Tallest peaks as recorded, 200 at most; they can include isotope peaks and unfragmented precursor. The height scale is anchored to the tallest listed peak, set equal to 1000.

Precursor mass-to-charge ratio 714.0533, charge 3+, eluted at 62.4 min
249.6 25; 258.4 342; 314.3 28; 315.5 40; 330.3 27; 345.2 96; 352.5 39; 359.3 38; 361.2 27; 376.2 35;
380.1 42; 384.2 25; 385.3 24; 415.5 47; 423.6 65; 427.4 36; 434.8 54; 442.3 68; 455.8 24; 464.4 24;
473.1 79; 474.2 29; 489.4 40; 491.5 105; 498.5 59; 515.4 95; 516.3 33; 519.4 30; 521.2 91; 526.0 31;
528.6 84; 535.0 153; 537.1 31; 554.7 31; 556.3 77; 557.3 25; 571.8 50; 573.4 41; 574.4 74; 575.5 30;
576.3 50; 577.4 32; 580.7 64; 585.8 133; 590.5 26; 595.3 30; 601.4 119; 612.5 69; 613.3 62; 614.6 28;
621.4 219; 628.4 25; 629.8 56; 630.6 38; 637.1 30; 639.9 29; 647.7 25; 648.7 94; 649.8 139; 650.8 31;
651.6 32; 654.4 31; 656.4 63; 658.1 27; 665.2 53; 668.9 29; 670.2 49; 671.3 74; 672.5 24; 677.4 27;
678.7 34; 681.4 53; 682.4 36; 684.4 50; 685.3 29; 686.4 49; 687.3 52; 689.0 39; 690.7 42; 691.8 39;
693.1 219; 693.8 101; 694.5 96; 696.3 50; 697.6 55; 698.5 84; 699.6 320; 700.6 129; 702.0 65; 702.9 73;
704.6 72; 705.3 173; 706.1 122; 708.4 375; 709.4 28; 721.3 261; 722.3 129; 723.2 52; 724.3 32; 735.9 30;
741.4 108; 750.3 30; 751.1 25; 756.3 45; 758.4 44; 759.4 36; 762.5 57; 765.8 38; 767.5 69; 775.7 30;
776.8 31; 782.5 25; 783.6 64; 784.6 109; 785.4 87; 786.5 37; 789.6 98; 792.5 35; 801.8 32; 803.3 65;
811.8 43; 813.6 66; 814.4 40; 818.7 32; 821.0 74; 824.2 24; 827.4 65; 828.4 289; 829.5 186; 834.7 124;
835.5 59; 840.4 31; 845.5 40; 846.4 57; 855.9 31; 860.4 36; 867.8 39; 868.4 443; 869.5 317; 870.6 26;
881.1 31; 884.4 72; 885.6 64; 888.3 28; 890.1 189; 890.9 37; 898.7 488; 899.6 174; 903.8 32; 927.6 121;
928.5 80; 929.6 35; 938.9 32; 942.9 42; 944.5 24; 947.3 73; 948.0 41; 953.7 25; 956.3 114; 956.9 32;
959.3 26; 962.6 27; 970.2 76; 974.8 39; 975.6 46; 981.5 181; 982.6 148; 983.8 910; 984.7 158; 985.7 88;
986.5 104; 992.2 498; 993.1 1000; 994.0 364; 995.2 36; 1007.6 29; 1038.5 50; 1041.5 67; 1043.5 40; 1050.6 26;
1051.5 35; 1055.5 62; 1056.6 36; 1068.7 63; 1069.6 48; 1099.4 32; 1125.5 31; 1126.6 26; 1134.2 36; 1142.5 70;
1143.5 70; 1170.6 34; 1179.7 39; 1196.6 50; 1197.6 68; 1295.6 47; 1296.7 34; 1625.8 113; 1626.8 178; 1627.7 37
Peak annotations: 515.4 y4+; 258.4 y4++; 758.4 y6+ +QD; 944.5 y8+ +VS; 834.7 y14++; 898.7 y15++ +Q; 345.2 b1+ +(+229.16)-D; 721.3 b4+ +QTF; 868.4 b5+ +F; 981.5 b6+ +L; 491.5 b6++; 535.0 b7++ +S; 1196.6 b8+ +Q; 1295.6 b9+ +V; 648.7 b9++; 1625.8 b12+ +SQD; 983.8 b15++ +ALR; 741.4 y6-NH3+; 828.4 y7-NH3+; 708.4 p-H2O+++; 516.3 y4+ 13C; 722.3 b4+ 13C; 829.5 y7-NH3+ 13C; 869.5 b5+ 13C; 1296.7 b9+ 13C
Leading candidate: (+229.16)-DQTFFLSQVSQDALRR
Probability correct: 99%
Mods: a TMT 6/10/11-plex tag on the N-terminus; Mass error: +4.9 ppm; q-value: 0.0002; From protein: Mitochondrial tRNA-specific 2-thiouridylase 1 (Trmu, Q9DAT5); Position in protein: 172-187; Organism: Mus musculus; Neutral mass: 2139.138 Da

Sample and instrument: Organism: Mus musculus. Digestion protease: trypsin. Measured on LTQ Orbitrap Velos (CID). Fragments were measured at unit resolution, so match them within 0.5 m/z.